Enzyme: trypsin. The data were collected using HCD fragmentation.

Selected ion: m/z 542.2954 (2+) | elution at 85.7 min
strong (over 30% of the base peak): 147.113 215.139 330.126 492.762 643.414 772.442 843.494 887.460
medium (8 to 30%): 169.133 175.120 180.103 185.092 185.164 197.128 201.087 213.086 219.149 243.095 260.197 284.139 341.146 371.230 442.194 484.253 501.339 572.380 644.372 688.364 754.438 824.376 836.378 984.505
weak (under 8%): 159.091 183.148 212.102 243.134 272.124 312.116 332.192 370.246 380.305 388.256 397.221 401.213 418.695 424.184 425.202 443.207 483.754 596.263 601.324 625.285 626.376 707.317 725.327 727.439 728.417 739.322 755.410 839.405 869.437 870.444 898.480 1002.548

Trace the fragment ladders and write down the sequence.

The precursor at m/z 542.2954 with charge 2+ has a neutral mass of 1082.576 Da.

Take water plus a proton (19.018) as the start and read the y series from the C-terminus:
y1 147.113: +128.095 = K
y2 260.197: +113.084 = L/I
y 644.372: +384.175 = an unread stretch
y 772.442: +128.070 = Q
y 887.460: +115.018 = D
y 984.505: +97.045 = P
Last y -> MH+ (whole peptide): 99.08 = V

These steps get as far as VPDQ{384.175}LK, leaving the gaps open. L stands for leucine or isoleucine, which have the same mass.

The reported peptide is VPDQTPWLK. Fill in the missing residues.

384.175: TPW, 384.180 by calculation
Peptide mass: 1082.576 Da (calculated).

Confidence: 99%
Explained peaks: 147.113 = y_1; 260.197 = y_2; 644.372 = y_5; 772.442 = y_6; 887.460 = y_7; 984.505 = y_8; 492.762 = y_8 2+; 197.128 = b_2; 755.410 = y_6-NH3; 870.444 = y_7-NH3; 483.754 = y_8-H2O 2+; 484.253 = y_8-NH3 2+; 169.133 = a_2; 185.092 = int. PD-CO; 213.086 = int. PD; 284.139 = int. PW; 341.146 = int. PDQ; 397.221 = int. PWL; 442.194 = int. PDQT; 725.327 = int. PDQTPW; 159.091 = imm. W